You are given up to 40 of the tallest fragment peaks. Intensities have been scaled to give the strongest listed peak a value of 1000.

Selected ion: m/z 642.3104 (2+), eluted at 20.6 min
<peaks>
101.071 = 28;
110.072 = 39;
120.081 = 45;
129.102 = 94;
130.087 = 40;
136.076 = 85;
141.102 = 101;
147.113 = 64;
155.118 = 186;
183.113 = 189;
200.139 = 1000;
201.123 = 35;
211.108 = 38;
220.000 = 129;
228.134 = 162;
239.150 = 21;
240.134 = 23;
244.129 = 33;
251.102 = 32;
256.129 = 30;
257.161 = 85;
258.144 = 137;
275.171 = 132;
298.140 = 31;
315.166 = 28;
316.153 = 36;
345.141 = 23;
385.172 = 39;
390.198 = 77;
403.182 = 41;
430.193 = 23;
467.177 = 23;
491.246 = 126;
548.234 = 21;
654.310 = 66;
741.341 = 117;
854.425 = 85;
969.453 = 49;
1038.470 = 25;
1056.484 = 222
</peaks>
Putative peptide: NISDLSYTDQK (99%)
Calculated monoisotopic mass: 1282.6041 Da | Share of listed intensity explained: 82% | Species: Plasmodium falciparum | Neutral mass: 1282.606 Da
Annotated peaks:
200.139  a2
1056.484  y9
183.113  int(IS-H2O)
228.134  b2
258.144  y2-NH3
275.171  y2
491.246  y4
741.341  y6
129.102  y1-H2O
854.425  y7
257.161  y2-H2O
136.076  imm Y
390.198  y3
654.310  y5
147.113  y1
969.453  y8
403.182  int(SDLS)
130.087  y1-NH3
211.108  b2-NH3
316.153  int(ISD)
201.123  int(IS)
251.102  int(SY)
298.140  b3-NH3
315.166  b3
101.071  imm Q
1038.470  y9-H2O
345.141  int(TDQ)
430.193  b4
467.177  int(SYTD)

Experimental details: The sample was taken from Plasmodium falciparum 3D7. The sample was digested using trypsin. Fragmentation by HCD; spectra measured on Q Exactive HF.